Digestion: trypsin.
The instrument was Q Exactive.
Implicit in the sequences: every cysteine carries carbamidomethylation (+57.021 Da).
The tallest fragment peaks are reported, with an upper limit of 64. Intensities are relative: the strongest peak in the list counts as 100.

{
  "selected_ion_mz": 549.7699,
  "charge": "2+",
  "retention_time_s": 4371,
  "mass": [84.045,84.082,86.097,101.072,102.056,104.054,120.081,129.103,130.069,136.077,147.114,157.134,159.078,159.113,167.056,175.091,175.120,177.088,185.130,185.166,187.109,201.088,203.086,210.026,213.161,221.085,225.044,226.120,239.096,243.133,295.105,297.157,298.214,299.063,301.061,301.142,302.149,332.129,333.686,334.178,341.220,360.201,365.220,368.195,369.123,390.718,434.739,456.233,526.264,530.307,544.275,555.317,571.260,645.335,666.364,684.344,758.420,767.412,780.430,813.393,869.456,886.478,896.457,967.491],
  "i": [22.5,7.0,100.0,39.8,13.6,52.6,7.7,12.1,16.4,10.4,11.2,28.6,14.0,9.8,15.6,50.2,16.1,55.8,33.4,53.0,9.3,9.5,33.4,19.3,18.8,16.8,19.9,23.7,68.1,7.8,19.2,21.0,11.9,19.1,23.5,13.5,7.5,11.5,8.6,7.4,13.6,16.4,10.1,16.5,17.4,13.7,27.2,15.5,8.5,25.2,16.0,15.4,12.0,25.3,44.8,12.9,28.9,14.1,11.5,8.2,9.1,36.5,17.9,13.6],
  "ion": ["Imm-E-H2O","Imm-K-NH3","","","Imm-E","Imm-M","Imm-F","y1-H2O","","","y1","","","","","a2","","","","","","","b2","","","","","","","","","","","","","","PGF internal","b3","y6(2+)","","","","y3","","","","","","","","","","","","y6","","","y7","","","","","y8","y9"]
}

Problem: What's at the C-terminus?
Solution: Lysine (K)

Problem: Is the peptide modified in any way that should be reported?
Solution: No reportable modification.

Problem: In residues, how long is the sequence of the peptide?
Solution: Residues: 10.

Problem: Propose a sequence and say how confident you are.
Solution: {"MAETPGFFAK": "near certain"}
Probable co-eluting peptide: LVQLDGLGQR, 2+, precursor 549.82. Ions: y1 = 175.120, b2 = 213.161, b3 = 341.220, y3 = 360.201, y5 = 530.307, y6 = 645.335, y7 = 758.420, y8 = 886.478